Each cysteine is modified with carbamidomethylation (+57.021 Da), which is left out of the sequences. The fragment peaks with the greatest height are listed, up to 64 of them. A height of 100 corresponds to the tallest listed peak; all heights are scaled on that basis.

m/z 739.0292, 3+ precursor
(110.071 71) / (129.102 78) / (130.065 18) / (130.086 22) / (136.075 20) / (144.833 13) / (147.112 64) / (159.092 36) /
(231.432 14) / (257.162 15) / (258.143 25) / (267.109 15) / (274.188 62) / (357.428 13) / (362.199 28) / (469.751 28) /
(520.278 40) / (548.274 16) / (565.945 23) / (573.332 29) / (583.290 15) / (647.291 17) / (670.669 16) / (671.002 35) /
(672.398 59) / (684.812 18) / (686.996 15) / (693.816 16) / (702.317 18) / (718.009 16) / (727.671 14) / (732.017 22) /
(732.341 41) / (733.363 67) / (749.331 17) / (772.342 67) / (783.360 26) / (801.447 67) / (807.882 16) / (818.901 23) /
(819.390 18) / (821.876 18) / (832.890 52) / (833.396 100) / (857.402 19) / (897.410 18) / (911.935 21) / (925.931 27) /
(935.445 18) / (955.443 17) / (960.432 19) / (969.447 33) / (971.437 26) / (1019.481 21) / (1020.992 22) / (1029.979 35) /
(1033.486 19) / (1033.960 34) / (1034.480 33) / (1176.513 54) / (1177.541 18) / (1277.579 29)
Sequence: GVTFDREQQDTHEVAVEVR
Confidence: confident
Elemental formula: C93H147N29O34; Calculated mass: 2214.0665 Da; Intensity explained: 46%; Bond coverage: 10 of 18; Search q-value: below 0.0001; Protein: Protocadherin Fat 2 (Fat2, Q5F226); Location: 2025-2043; Order not fixed by the main ion series: G1-V2, F4-D10, V16-E17
Interpreted peaks: 110.071 imm H | 129.102 a_2+ | 257.162 y_2-NH3+ | 258.143 b_3+ | 267.109 internal HE | 274.188 y_2+ | 469.751 y_8++ | 520.278 y_9++ | 573.332 y_5+ | 672.398 y_6+ | 686.996 y_17+++ | 733.363 prec-NH3+++ | 772.342 b_13++ | 801.447 y_7+ | 821.876 b_14++ | 857.402 b_15++ | 897.410 y_15-NH3++ | 971.437 b_17++ | 1020.992 b_18++ | 1029.979 y_17++ | 1176.513 b_10+ | 1277.579 b_11+

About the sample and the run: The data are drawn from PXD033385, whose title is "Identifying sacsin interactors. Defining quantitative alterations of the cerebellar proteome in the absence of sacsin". Organisms in this study: Homo sapiens and Mus musculus. Experimental condition: strain: C57BL/6; material: cerebellum; genotype: wild type; extract: whole tissue lysate (8 M urea); method: Orbitrap Exploris 480. The protease here was trypsin. Frag. method: HCD.